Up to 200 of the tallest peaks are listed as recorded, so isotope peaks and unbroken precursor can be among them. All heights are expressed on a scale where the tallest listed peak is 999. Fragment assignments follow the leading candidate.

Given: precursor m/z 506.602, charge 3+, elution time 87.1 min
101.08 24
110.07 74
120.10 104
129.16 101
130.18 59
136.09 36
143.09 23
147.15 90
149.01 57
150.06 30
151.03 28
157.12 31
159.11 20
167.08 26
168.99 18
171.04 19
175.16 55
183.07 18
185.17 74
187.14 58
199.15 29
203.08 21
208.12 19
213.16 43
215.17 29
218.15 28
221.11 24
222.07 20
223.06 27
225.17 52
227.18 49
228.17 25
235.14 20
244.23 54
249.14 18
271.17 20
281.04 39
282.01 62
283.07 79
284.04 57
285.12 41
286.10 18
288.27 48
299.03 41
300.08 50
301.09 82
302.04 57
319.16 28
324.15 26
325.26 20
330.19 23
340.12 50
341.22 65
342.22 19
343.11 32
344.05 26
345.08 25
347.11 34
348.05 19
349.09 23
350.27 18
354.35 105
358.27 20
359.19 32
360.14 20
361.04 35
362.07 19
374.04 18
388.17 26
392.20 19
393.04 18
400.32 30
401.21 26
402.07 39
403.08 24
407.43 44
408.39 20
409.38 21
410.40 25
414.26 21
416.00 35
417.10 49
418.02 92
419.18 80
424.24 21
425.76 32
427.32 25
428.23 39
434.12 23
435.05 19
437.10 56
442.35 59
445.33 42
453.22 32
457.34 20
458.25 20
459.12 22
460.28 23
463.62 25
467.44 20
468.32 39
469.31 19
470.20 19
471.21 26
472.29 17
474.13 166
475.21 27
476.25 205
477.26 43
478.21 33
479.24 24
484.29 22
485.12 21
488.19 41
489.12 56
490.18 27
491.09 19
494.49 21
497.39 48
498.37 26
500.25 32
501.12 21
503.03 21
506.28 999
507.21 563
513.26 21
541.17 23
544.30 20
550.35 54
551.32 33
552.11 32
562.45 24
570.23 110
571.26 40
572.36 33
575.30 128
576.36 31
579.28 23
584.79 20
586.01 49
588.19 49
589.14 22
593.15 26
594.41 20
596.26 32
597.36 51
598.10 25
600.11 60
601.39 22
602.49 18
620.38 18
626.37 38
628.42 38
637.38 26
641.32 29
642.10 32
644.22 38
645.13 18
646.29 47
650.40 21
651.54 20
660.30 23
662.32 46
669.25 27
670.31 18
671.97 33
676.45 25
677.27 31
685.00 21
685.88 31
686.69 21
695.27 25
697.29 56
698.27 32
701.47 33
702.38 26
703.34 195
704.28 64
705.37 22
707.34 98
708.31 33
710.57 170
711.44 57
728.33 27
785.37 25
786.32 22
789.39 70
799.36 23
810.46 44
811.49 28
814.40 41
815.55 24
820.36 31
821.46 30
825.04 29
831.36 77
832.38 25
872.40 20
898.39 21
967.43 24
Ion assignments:
175.16 → y1 +R
419.18 → y3 +ML
476.25 → y4 +G
575.30 → y5 +V
646.29 → y6 +A
703.34 → y7 +G
831.36 → y8 +Q
213.16 → b2 +LV
341.22 → b3 +Q
428.23 → b4 +S
588.19 → b5 +C(+57.02)
872.40 → b8 +VQG
570.23 → b5-H2O
185.17 → a2
477.26 → y4 13C
576.36 → y5 13C
589.14 → b5 13C
704.28 → y7 13C
832.38 → y8 13C
Best hit: LVQSC(+57.02)VQGAVGMLR, almost certain
Mods: carbamidomethylation on C5; Chemical formula: C63H112N20O19S2; Calculated mass: 1516.7854 Da; Backbone bonds with an ion: 11 of 13; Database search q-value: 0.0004; Protein match: E3 ubiquitin-protein ligase RNF213 (Rnf213, E9Q555); Protein's organism: Mus musculus; Neutral mass: 1516.784 Da

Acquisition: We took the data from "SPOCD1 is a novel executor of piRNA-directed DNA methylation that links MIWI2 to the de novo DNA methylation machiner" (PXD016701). Sampled organism(s): Mus musculus. Experimental condition: material: foetal testis; time: embryonic day 16.5; genotype: Spocd1 HA-tagged (Spocd1HA/+); treatment: benzonase; extract: anti-HA immunoprecipitation. The proteins were cleaved with trypsin. Spectra were recorded on Orbitrap Fusion Lumos using HCD fragmentation. Fragment tolerance: 0.5 m/z.